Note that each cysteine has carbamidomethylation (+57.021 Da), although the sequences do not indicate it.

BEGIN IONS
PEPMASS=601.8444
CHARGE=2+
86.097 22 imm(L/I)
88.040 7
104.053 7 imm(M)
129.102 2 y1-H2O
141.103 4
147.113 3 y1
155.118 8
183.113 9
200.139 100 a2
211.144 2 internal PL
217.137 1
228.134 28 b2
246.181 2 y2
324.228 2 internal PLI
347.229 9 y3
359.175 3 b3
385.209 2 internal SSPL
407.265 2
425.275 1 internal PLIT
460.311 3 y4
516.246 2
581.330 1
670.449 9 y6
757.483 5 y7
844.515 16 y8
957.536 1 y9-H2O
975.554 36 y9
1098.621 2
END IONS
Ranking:
  NIMSSPLITVK | 0.99
PTMs: none
Calculated mass: 1201.6740 Da
Mass error: +0.2 ppm
Bond coverage: 8 of 10
Source protein: CBS domain-containing protein (NVIE_003940, A0A060HMZ3)
Location: 73-83
Species: Nitrososphaera viennensis

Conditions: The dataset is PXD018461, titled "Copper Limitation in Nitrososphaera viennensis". Sampled organism(s): Nitrososphaera viennensis EN76. The enzyme used for digestion was trypsin. The experiment used Q Exactive Plus as its mass spectrometer. Fragment peaks have been charge-reduced to 1+ wherever their charge could be determined.